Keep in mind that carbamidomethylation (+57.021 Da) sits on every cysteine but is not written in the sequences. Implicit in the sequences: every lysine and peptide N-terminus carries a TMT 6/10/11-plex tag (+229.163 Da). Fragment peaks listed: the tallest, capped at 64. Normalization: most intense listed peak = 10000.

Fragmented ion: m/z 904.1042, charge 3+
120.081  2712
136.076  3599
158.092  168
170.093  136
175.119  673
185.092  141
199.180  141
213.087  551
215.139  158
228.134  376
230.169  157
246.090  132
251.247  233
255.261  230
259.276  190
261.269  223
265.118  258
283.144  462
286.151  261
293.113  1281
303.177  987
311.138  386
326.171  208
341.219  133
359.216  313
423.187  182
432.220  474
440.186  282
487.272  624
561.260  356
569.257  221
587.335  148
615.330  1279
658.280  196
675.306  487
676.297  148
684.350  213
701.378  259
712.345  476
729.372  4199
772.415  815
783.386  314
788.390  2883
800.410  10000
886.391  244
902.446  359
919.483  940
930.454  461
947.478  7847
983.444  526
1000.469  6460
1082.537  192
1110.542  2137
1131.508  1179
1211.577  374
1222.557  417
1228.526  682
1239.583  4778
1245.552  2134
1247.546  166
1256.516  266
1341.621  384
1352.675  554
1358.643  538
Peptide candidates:
1) EQQNAFYEILNMPN(deam)LNEEQR: secure
Formula: C114[13C]4H181N30[15N]O40S | Calculated mass: 2709.2907 Da | Backbone bonds with an ion: 18 of 19 | Species: Staphylococcus aureus | Measured neutral mass: 2709.291 Da | Residues whose order the peaks leave open: P13-N14
Matched peaks: 175.119 = y1 +R | 303.177 = y2 +Q | 432.220 = y3 +E | 561.260 = y4 +E | 675.306 = y5 +N | 788.390 = y6 +L | 1000.469 = y8 +PN(deam) | 1131.508 = y9 +M | 1245.552 = y10 +N | 1358.643 = y11 +L | 359.216 = b1 +E | 487.272 = b2 +Q | 615.330 = b3 +Q | 729.372 = b4 +N | 800.410 = b5 +A | 947.478 = b6 +F | 1110.542 = b7 +Y | 1239.583 = b8 +E | 1352.675 = b9 +I | 158.092 = y1-NH3 | 286.151 = y2-NH3 | 658.280 = y5-NH3 | 886.391 = y7-NH3 | 983.444 = y8-NH3 | 1228.526 = y10-NH3 | 1341.621 = y11-NH3 | 712.345 = b4-NH3 | 783.386 = b5-NH3 | 930.454 = b6-NH3 | 1222.557 = b8-NH3 | 587.335 = a3 | 701.378 = a4 | 772.415 = a5 | 919.483 = a6 | 185.092 = internal-PN(deam)-CO | 213.087 = internal-PN(deam) | 228.134 = internal-LN | 246.090 = internal-NM | 265.118 = internal-YE-CO | 283.144 = internal-FY-CO | 293.113 = internal-YE | 311.138 = internal-FY | 326.171 = internal-PN(deam)L | 341.219 = internal-ILN | 569.257 = internal-PN(deam)LNE | 120.081 = F immonium | 136.076 = Y immonium | 230.169 = tag ion

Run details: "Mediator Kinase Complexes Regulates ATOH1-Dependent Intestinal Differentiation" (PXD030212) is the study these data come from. Sample: Mus musculus. Sample conditions: material: small intestinal organoids. Enzyme used for proteolysis: trypsin. Acquired on Orbitrap Exploris 480.